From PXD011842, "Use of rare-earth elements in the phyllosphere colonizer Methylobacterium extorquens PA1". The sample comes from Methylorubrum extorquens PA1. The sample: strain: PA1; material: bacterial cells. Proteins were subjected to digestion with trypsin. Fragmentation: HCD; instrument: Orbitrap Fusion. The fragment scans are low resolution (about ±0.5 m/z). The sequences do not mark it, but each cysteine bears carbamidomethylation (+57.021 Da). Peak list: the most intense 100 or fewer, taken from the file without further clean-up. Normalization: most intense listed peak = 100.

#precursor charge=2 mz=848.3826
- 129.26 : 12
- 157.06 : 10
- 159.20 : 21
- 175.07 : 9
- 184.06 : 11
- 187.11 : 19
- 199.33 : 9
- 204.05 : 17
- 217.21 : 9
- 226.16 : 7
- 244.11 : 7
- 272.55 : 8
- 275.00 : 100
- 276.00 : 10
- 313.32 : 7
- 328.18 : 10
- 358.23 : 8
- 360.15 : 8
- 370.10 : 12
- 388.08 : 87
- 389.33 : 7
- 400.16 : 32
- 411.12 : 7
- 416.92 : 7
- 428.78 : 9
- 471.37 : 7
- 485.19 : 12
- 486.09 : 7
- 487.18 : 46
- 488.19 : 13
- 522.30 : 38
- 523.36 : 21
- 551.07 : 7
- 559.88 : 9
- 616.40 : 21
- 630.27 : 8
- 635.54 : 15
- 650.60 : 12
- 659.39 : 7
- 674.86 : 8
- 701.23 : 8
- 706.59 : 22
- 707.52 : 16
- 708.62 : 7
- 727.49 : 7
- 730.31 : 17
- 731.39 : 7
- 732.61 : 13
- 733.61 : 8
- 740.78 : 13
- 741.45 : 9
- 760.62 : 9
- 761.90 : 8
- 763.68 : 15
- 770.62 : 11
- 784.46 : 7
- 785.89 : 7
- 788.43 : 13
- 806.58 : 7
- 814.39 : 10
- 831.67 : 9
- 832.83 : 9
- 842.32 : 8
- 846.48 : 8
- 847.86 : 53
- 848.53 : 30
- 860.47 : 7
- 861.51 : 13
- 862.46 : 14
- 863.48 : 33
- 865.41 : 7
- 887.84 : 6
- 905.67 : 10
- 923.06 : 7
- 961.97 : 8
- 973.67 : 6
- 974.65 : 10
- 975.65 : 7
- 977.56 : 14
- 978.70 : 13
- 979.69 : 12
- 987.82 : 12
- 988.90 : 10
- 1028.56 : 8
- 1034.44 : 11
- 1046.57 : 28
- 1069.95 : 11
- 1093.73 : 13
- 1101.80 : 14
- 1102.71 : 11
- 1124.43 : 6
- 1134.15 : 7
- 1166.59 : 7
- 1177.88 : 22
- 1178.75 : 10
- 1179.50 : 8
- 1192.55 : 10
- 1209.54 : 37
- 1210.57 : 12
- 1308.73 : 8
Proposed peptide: [+43.0058]-CALVYGQMNESPGAR - probable, 90%
Molecular formula: C69H110N22O24S2
Calculated monoisotopic mass: 1694.7505 Da
Source protein: ATP synthase subunit beta (atpD, A0A1S1P256)
Order taken from the database: G6-Q7, E10-S11, P12-A14
Peak labels:
y1	175.07
y4	400.16
y6	616.40
y7	730.31
y8	861.51
y10	1046.57
y11	1209.54
y12	1308.73
b1	204.05
b2	275.00
b3	388.08
y1-H2O	157.06
y10-H2O	1028.56
b3-H2O	370.10
a3	360.15
y5 or b4	487.18
b10-NH3 or y11-NH3	1192.55
y7 isotope	731.39
y11 isotope	1210.57